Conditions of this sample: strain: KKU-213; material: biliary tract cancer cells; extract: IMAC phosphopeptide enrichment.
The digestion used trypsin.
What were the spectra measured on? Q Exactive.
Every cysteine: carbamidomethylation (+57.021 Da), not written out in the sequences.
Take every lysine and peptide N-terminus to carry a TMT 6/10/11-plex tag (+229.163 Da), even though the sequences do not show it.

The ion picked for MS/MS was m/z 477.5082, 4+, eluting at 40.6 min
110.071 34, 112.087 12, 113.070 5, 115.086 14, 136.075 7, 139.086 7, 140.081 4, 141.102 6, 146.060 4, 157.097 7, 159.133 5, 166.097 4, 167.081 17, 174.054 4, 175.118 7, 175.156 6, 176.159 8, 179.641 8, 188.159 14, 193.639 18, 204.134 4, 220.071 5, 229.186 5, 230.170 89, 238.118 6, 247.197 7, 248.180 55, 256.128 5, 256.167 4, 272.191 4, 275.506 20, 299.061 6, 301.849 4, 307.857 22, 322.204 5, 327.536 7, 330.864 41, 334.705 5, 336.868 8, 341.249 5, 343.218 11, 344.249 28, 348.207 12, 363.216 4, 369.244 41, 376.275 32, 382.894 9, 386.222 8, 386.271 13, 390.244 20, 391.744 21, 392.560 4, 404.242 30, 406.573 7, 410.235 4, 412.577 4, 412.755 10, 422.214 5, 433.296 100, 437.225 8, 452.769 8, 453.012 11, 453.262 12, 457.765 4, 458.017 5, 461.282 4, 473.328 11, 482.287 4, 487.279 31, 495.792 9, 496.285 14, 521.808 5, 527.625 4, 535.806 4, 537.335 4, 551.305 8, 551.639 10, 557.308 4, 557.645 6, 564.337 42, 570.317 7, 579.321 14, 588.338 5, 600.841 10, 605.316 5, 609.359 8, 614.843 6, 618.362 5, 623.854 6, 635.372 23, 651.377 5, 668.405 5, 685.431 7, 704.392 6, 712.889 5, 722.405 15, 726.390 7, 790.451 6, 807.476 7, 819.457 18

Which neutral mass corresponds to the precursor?
1906.004 Da, calculated as (m/z − 1.00728) × 4.

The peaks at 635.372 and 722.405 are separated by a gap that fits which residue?
The gap comes to 87.033. The residue that fits is serine (S), residue mass 87.032.

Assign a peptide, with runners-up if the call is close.
RPAGGRPS[Phospho]PSAMGK
Probability correct: 0.99

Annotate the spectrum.
  376.275 y1
  433.296 y2
  564.337 y3
  635.372 y4
  722.405 y5
  819.457 y6
  410.235 y6^2
  386.271 b1
  193.639 b1^2
  668.405 b5
  334.705 b5^2
  412.755 b6^2
  275.506 b6^3
  461.282 b7^2
  307.857 b7^3
  704.392 y5-H2O
  537.335 b3-NH3
  651.377 b5-NH3
  807.476 b6-NH3
  404.242 b6-NH3^2
  452.769 b7-NH3^2
  495.792 b8-H3PO4^2
  453.012 precursor-H3PO4^4
  238.118 internal-PSA-H2O
  256.128 internal-PSA
  112.087 imm. R-NH3
  230.170 whole tag
  453.262 precursor-H3PO4^4 isotope

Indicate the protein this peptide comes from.
La-related protein 4B (LARP4B, Q92615), residues 711 to 724.

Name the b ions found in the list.
b1, b5, b6 and b7.

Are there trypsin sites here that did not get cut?
No missed sites.

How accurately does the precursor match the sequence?
The theoretical m/z is 477.5076, which gives an error of +1.2 ppm.